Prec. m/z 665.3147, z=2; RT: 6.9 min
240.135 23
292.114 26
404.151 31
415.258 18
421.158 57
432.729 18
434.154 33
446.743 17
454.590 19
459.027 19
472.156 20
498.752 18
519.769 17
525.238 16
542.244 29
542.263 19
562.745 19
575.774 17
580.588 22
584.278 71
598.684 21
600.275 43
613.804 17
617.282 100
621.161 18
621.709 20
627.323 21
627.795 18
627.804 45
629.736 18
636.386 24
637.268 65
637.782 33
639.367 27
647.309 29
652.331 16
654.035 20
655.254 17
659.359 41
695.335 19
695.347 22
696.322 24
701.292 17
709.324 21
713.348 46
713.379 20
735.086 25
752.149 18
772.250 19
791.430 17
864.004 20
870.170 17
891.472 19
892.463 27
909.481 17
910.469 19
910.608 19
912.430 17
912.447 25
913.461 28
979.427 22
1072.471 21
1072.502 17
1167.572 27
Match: EKPTEQPVEESG
Match probability: 99%
Modified residues: none
Calculated mass: 1328.6096 Da
Precursor error: +4.0 ppm
Backbone bonds with an ion: 6 of 11
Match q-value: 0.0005
From protein: Malonate--CoA ligase ACSF3, mitochondrial (Acsf3, Q3URE1)
Protein positions: 180-191
Assigned peaks: 617.28 (y6), 584.28 (b10^2+), 421.16 (y4), 713.35 (b6), 542.24 (int. PVEES), 1167.57 (b10), 292.11 (y3), 696.32 (b6-17), 240.14 (b2-18), 1072.47 (y10), 695.34 (b6-18), 891.47 (b8-18), 627.80 (b11^2+), 519.77 (b9^2+), 575.77 (b10-17^2+), 909.48 (b8), 652.33 (int. PTEQPV)

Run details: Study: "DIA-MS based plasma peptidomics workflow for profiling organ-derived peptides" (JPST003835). The analysed material came from Mus musculus. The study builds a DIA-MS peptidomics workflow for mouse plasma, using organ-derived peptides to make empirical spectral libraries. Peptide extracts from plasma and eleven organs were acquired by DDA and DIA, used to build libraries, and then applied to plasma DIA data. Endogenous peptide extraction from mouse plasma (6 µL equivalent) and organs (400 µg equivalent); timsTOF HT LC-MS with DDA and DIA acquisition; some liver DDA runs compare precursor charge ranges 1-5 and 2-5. The sample: material: liver; extract: endogenous peptide extract. The workflow contained no protease digestion step. Data acquired on timsTOF HT.